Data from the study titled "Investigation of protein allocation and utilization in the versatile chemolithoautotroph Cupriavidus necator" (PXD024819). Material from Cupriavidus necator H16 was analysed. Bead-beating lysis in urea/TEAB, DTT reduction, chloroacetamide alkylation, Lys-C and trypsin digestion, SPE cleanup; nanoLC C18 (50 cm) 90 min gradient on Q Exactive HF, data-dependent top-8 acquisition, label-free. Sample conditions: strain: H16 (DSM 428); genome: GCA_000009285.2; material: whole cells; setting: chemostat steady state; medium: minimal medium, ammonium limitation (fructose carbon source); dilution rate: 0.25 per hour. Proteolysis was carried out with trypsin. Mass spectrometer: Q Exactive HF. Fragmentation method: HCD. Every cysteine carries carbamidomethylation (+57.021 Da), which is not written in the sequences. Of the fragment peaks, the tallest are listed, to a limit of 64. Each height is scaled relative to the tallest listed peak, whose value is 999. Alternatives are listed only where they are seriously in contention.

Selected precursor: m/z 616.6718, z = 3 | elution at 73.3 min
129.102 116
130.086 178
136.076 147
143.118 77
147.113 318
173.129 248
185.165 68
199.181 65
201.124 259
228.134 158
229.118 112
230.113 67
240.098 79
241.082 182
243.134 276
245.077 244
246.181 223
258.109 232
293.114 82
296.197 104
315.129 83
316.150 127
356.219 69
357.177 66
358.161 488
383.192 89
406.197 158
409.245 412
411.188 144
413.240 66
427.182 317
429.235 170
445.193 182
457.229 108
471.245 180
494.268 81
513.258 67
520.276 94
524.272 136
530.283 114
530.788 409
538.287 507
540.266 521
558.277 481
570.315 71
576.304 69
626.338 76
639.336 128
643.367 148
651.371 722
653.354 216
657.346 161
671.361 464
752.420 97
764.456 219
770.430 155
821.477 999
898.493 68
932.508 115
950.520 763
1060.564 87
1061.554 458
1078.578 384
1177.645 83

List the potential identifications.
LSLDELVQEGLLEYVK
Reliability: 0.99
Other candidates: n/a

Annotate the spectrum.
821.477 = y7, 950.520 = y8, 651.371 = y5, 540.266 = b5-18, 538.287 = y4, 358.161 = LDE internal, 558.277 = b5, 671.361 = b6, 1061.554 = y9-17, 409.245 = y3, 530.788 = y9-18^2, 1078.578 = y9, 147.113 = y1, 243.134 = EL internal, 201.124 = b2, 173.129 = a2, 245.077 = DE internal, 258.109 = QE internal, 246.181 = y2, 764.456 = y6, 653.354 = b6-18, 445.193 = SLDE internal, 471.245 = LDEL internal, 130.086 = y1-17, 429.235 = b4, 228.134 = VQ internal, 406.197 = LEY internal, 770.430 = b7, 643.367 = a6, 136.076 = Imm-Y, 316.150 = SLD internal, 129.102 = y1-18, 932.508 = y8-18, 530.283 = a5, 229.118 = LD internal, 457.229 = DELV internal, 296.197 = b3-18, 752.420 = b7-18, 520.276 = y4-18, 1060.564 = y9-18, 1177.645 = y10, 315.129 = QEG internal, 293.114 = EY internal, 240.098 = QE-18 internal, 356.219 = LLE internal, 898.493 = b8, 230.113 = QE-28 internal, 413.240 = EGLL internal, 357.177 = VQE internal

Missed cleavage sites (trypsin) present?
No missed cleavages.

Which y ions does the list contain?
y1, y2, y3, y4, y5, y6, y7, y8, y9 and y10.

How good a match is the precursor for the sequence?
The computed m/z is 616.6715; the error is therefore +0.4 ppm.

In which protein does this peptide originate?
ADP-L-glycero-D-manno-heptose-6-epimerase (hldD, Q0KDH0), residues 268 to 283.